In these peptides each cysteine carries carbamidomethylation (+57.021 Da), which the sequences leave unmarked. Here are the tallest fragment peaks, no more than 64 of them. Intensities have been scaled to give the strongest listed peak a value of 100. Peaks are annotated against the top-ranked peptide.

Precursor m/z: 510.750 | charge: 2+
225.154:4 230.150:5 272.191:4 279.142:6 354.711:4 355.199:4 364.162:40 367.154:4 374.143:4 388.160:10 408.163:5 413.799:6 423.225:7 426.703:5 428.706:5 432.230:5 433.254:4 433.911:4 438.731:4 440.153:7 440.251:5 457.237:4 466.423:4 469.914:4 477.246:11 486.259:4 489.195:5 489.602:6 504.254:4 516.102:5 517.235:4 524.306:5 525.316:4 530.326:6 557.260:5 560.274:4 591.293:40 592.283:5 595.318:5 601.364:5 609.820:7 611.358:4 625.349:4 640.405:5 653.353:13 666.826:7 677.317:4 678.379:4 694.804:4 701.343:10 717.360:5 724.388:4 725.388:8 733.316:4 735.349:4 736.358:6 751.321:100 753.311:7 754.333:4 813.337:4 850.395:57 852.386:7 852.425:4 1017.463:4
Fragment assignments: 364.162 y3 +CGK; 477.246 y4 +L; 591.293 y5 +N; 751.321 y6 +C; 850.395 y7 +V
Possible identities:
- GIVCNLCGK (near certain)
Modified residues: only the fixed ones
Molecular formula: C41H73N13O13S2
Theoretical neutral mass: 1019.4892 Da
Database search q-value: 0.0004
From protein: Zinc finger CCHC domain-containing protein 3 (ZCCHC3, Q9NUD5)
Organism: Homo sapiens
Order not fixed by the main ion series: G1-I2, C7-K9

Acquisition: Sample organism: Homo sapiens. Sample details: strain: FreeStyle 293-F; material: cells; treatment: biotinylated GCGR agonist; dose: 1 µM; time: 10 min. Peptides were produced with trypsin as the protease.